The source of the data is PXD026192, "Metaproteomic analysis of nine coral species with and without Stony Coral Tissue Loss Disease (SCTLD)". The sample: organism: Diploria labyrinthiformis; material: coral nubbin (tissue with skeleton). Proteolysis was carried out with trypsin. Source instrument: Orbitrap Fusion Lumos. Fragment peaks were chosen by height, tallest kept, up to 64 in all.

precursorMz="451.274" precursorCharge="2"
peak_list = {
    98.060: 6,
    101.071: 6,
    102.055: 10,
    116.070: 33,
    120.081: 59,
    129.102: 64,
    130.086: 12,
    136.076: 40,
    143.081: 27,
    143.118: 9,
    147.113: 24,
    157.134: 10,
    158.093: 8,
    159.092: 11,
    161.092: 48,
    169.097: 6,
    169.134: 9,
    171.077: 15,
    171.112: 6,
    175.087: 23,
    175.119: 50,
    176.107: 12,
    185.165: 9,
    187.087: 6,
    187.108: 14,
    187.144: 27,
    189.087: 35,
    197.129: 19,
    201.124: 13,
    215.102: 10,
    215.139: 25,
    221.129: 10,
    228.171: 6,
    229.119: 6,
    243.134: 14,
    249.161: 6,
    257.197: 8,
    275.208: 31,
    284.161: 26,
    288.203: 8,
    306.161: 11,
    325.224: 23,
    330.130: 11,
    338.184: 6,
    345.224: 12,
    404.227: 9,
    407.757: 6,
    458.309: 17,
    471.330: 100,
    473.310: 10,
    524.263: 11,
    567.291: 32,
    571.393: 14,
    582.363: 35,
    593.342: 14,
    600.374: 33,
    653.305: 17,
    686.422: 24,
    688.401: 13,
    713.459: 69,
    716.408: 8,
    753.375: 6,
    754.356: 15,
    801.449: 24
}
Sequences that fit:
1. STLEPVKK, probability 99%
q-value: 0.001 | Measured neutral mass: 900.533 Da
Ions assigned: 147.113 y1; 275.208 y2; 471.330 y4; 600.374 y5; 713.459 y6; 407.757 y7^2+; 189.087 b2; 129.102 y1-H2O; 130.086 y1-NH3; 257.197 y2-H2O; 582.363 y5-H2O; 171.077 b2-H2O; 284.161 b3-H2O; 161.092 a2; 325.224 internal PVK; 102.055 imm E